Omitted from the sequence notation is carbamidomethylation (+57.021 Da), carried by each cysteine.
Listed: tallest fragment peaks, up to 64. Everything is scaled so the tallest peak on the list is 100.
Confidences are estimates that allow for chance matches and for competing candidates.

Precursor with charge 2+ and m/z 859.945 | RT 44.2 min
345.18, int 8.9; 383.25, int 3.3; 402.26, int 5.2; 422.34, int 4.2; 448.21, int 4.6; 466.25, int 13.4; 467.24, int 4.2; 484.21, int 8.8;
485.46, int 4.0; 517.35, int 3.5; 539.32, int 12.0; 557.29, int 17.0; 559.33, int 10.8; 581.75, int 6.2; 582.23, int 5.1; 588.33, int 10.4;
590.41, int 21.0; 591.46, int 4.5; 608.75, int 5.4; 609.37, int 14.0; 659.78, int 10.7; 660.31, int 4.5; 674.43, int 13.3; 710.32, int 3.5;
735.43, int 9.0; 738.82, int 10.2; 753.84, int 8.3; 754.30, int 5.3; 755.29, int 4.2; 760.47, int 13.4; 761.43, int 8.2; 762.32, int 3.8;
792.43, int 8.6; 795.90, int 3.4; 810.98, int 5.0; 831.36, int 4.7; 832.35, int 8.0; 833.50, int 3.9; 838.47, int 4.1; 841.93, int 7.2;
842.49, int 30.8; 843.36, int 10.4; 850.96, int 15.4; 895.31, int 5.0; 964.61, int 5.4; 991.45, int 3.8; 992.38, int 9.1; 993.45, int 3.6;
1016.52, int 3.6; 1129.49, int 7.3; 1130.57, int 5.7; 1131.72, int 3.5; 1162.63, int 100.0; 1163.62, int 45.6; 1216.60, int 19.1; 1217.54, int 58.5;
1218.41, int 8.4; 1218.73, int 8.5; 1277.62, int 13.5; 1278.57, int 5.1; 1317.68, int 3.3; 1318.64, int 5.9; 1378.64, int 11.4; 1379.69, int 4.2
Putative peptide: VLGATDPTTASDSSLRK
Est. probability: 0.99
PTMs: none; Molecular formula: C71H123N21O28; Theoretical neutral mass: 1717.8846 Da; Matched intensity: 45%; Protein: Nucleoside-diphosphate kinase (AB1Y20_009877, A0AB34K7T1); Position in protein: 87-103; Species: Prymnesium parvum; Observed mass: 1717.875 Da; Residues whose order the peaks leave open: V1-L2, G3-A4, P7-T8, T9-A10, S11-D12, S14-K17
Ions assigned:
ion	m/z
y5	590.41
y7	792.43
y9	964.61
y11	1162.63
y11 2+	581.75
y12	1277.62
y13	1378.64
y15 2+	753.84
b6	557.29
b12	1129.49
b13	1216.60
b6-H2O	539.32
b9-H2O	838.47
precursor-H2O 2+	850.96
y5 M+1	591.46
b12 M+1	1130.57
y11 M+1	1163.62
y12 M+1	1278.57
y13 M+1	1379.69

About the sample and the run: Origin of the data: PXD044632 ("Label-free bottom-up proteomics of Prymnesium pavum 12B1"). Species: Prymnesium parvum. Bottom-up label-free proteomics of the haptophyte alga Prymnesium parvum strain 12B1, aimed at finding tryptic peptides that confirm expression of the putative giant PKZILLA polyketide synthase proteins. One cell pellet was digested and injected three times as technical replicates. The protein sample was treated with trypsin for digestion. Instrument = Orbitrap Fusion; fragmentation = CID. Fragment tolerance: 0.5 m/z.